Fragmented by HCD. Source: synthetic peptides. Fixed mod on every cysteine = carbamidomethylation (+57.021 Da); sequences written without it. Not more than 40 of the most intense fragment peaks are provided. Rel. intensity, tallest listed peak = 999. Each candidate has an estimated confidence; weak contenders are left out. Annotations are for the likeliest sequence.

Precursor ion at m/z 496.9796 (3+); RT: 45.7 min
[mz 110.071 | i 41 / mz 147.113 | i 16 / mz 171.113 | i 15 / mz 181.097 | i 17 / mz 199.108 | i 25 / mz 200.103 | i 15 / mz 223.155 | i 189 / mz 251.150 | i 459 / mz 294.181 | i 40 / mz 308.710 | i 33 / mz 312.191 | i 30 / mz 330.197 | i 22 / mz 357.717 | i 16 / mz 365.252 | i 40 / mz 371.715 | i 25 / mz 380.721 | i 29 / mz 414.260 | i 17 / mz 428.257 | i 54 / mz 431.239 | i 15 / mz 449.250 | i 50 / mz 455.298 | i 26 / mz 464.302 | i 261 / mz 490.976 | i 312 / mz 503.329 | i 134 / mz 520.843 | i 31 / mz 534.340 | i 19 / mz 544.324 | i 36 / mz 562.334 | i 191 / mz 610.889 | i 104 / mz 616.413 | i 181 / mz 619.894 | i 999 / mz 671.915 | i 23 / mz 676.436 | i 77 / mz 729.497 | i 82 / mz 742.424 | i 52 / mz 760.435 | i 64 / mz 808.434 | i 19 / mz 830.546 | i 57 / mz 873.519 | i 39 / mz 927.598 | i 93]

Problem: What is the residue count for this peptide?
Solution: It contains 13 residues.

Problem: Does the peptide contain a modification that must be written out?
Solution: Negative.

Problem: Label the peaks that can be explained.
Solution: 147.113: y1 +K; 503.329: y4 +SRL; 616.413: y5 +L; 308.710: y5++; 729.497: y6 +L; 365.252: y6++; 830.546: y7 +T; 927.598: y8 +P; 464.302: y8++; 520.843: y9++ +L; 619.894: y11++ +PT; 676.436: y12++ +L; 251.150: b2 +HL; 449.250: b4 +PT; 562.334: b5 +L; 330.197: b6++ +P; 760.435: b7 +T; 380.721: b7++; 873.519: b8 +L; 671.915: b12++; 455.298: y8-H2O++; 610.889: y11-H2O++; 431.239: b4-H2O; 544.324: b5-H2O; 742.424: b7-H2O; 371.715: b7-H2O++; 428.257: b8-H2O++; 223.155: a2; 534.340: a5; 490.976: p-H2O+++; 171.113: int. PT-CO; 181.097: int. PT-H2O; 199.108: int. PT; 294.181: int. LPT-H2O; 312.191: int. LPT; 110.071: Imm-H

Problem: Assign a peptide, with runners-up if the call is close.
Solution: HLPTLPTLLSRLK [0.99]